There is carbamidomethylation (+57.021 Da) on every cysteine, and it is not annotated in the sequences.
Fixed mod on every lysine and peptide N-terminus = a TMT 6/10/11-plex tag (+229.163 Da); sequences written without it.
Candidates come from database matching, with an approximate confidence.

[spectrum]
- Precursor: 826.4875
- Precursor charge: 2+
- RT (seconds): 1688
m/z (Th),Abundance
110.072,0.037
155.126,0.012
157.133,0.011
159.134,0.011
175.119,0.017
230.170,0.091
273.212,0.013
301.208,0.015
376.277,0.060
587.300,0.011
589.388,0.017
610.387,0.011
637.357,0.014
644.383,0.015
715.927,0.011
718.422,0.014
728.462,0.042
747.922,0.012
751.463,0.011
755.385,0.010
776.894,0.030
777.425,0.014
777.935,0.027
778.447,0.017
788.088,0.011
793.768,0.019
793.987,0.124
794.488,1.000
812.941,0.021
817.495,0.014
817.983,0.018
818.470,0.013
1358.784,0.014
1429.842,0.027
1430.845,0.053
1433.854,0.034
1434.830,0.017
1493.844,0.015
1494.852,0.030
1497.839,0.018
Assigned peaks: 230.170: whole tag; 273.212: a1; 301.208: b1; 376.277: y1; 589.388: y3; 718.422: y4; 794.488: p-CH4SO++; 817.495: p-H2O++; 817.983: p-NH3++
What it could be:
1. AM(ox)KEENVK (very likely, 90%)
PTMs: oxidation on M2 | Theoretical neutral mass: 1650.9583 Da | Share of listed intensity explained: 64% | Backbone bonds with an ion: 4 of 7 | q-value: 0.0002 | Protein match: Carbamoyl-phosphate synthase [ammonia], mitochondrial (Cps1, Q8C196) | Protein positions: 451-458

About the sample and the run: The sample analysed here came from Mus musculus. The proteins were cleaved with trypsin. Acquisition details: instrument Q Exactive Plus, fragmentation HCD.